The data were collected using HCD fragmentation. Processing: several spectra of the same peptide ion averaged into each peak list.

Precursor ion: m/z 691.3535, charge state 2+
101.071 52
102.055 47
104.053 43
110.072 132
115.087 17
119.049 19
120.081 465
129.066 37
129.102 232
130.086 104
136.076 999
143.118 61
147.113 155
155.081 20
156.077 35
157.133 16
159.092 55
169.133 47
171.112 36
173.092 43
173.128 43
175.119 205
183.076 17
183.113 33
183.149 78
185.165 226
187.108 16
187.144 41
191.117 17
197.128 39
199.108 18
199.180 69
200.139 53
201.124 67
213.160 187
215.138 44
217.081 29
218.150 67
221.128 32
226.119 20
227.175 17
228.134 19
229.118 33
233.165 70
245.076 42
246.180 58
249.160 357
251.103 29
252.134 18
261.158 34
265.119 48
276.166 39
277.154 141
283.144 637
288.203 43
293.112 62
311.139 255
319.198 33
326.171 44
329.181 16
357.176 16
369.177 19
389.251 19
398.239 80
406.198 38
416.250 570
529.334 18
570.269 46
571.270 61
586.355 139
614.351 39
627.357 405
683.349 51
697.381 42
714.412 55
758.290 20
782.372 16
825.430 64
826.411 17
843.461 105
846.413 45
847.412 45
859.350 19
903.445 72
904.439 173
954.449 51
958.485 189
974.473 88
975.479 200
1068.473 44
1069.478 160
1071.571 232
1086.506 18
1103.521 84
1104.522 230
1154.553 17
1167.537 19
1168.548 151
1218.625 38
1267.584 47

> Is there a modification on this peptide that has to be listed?
No, none.

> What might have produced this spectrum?
YFLDEQGLPTAK 99%

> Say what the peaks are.
136.076 immonium Y, 283.144 a2+, 416.250 y4+, 120.081 immonium F, 311.139 b2+, 129.102 y1-H2O+, 1071.571 y10+, 958.485 y9+, 147.113 y1+, 586.355 y6+, 843.461 y8+, 130.086 y1-NH3+, 398.239 y4-H2O+, 233.165 int FL-CO, 201.124 y2-NH3+, 218.150 y2+, 143.118 int GL-CO, 714.412 y7+, 200.139 y2-H2O+, 101.071 immonium Q, 102.055 immonium E, 173.092 int TA, 697.381 y7-NH3+, 245.076 int DE, 1218.625 y11+, 171.112 int GL, 261.158 int FL, 229.118 int LD, 319.198 y3+, 217.081 int DE-CO, 155.081 int TA-H2O, 529.334 y5+, 199.108 int PT

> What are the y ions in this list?
y1, y2, y3, y4, y5, y6, y7, y8, y9, y10 and y11.

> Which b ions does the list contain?
b2.

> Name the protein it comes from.
Protein YciN (yciN, P0AB61), residues 49 to 60.